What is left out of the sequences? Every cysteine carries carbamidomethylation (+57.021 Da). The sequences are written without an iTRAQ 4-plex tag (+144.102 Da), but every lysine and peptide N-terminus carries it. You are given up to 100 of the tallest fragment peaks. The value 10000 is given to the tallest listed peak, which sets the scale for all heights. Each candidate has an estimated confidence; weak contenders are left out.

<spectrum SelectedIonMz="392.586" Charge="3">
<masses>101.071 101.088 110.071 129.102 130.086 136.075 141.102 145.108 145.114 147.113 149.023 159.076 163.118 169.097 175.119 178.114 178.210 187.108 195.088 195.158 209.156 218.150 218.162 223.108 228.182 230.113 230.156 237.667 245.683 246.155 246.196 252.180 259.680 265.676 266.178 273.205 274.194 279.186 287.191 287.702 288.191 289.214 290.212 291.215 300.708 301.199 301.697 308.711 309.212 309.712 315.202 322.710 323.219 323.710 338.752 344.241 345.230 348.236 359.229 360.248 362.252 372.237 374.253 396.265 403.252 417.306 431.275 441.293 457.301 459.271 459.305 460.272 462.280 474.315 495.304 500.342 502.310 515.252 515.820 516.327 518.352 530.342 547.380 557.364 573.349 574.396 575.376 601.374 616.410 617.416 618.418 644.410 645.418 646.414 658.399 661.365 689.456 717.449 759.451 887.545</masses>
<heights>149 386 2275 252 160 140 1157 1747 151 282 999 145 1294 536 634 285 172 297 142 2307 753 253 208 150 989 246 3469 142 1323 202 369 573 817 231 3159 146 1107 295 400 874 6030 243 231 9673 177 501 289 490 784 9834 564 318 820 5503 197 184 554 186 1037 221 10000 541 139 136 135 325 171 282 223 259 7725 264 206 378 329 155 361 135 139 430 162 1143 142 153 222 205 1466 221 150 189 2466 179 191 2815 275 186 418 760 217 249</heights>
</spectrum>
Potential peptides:
1. KTGAAPAK (99%)
Mods: only the fixed ones
Elemental formula: C44[13C]9H94N13[15N]3O13
Calculated monoisotopic mass: 1174.7399 Da
Backbone bonds with an ion: 7 of 7
Source protein: Dihydrolipoyllysine-residue succinyltransferase component of 2-oxoglutarate dehydrogenase complex, mitochondrial (Dlst, Q9D2G2)
Residues: 146-153
Neutral mass: 1174.736 Da
Residues the ladder does not order: none
Fragment matches:
y1+	291.215
y2+	362.252
y3+	459.305
y3++	230.156
y4+	530.342
y4++	265.676
y5+	601.374
y6+	658.399
y7+	759.451
b1+	417.306
b1++	209.156
b2+	518.352
b2++	259.680
b3+	575.376
b3++	288.191
b4+	646.414
b4++	323.710
b5+	717.449
b5++	359.229
y1-H2O+	273.205
y2-H2O+	344.241
y3-H2O+	441.293
b2-H2O+	500.342
b3-H2O+	557.364
b3-H2O++	279.186
a3+	547.380
a4+	618.418
a5+	689.456
internal AP-CO	141.102
internal TG	159.076
internal AP	169.097
internal TGA	230.113
intact tag	145.108

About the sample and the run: Origin (species): Mus musculus. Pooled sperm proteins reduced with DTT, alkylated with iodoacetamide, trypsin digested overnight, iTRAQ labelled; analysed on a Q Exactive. The sample: material: sperm; itraq mix: Cmtm4 knockout and wild type. Proteins were proteolysed with trypsin. Instrument: Q Exactive.